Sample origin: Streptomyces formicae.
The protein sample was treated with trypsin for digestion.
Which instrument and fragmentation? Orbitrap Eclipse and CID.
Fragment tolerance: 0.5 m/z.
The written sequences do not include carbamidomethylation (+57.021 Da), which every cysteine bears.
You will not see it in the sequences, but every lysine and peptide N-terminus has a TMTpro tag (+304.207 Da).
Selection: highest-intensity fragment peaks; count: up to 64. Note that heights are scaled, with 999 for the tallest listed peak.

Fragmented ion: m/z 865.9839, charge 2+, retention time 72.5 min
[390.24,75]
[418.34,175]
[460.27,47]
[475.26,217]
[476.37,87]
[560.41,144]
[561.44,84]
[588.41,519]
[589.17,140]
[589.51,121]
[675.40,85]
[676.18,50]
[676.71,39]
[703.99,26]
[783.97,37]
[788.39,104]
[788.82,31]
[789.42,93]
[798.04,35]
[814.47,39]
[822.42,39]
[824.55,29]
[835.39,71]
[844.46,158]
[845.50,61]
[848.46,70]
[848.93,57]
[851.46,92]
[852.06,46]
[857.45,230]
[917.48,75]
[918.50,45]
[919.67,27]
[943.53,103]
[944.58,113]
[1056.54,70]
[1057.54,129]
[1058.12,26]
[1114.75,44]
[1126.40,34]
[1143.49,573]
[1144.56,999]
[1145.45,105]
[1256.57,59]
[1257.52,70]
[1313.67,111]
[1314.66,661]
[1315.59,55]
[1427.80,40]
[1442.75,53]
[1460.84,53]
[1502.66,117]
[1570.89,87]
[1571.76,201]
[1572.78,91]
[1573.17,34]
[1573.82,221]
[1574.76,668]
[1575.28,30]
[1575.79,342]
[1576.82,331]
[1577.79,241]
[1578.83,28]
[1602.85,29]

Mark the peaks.
y(4): 460.27
y(7) +GGT: 675.40
y(8) +I: 788.39
y(9) +E: 917.48
y(11) +PE: 1143.49
y(12) +L: 1256.57
y(13) +G: 1313.67
b(1) +L: 418.34
b(2) +G: 475.26
b(3) +L: 588.41
b(5) +PE: 814.47
b(6) +E: 943.53
b(7) +I: 1056.54
b(12)-NH3: 1442.75
a(1): 390.24
a(3): 560.41
b(2) isotope: 476.37
y(9) isotope: 918.50

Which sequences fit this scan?
LGLPEEIGGTTSPR (prob. 0.99)

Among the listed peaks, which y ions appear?
y4, y7, y8, y9, y11, y12 and y13.